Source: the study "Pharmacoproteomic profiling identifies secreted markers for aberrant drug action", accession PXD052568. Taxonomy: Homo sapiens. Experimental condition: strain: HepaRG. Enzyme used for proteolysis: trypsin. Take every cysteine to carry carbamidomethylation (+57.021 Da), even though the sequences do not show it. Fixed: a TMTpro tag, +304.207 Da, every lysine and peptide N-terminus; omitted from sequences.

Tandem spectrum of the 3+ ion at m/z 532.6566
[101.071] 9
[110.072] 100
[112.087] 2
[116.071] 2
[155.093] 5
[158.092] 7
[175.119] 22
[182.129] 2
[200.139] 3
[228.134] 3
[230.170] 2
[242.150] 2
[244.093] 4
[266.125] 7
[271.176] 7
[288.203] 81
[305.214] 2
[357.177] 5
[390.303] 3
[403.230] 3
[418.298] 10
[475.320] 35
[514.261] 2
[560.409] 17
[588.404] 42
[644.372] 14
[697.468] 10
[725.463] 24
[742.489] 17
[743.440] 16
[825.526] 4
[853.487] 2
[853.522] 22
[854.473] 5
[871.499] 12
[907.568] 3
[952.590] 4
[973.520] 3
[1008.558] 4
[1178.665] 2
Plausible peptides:
1. LGLHQVLQDLR (99%)
Chemical formula: C65[13C]7H123N19[15N]2O19 | Monoisotopic mass: 1594.9480 Da | Precursor mass error: +0.0 ppm | Intensity explained: 93% | Bond coverage: 9 of 10 | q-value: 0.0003 | Measured neutral mass: 1594.948 Da | Stretches of unproven order: L7-Q8
Ion assignments: 175.119 -> y1 | 288.203 -> y2 | 403.230 -> y3 | 644.372 -> y5 | 743.440 -> y6 | 871.499 -> y7 | 1008.558 -> y8 | 1178.665 -> y10 | 418.298 -> b1 | 475.320 -> b2 | 588.404 -> b3 | 725.463 -> b4 | 853.522 -> b5 | 952.590 -> b6 | 158.092 -> y1-NH3 | 271.176 -> y2-NH3 | 514.261 -> y4-NH3 | 853.487 -> y7-H2O | 854.473 -> y7-NH3 | 390.303 -> a1 | 560.409 -> a3 | 697.468 -> a4 | 825.526 -> a5 | 200.139 -> internal QV-CO | 228.134 -> internal QV | 242.150 -> internal LQ | 244.093 -> internal QD | 266.125 -> internal HQ | 357.177 -> internal LQD | 101.071 -> immonium Q | 110.072 -> immonium H | 112.087 -> immonium R-NH3 | 305.214 -> cleaved tag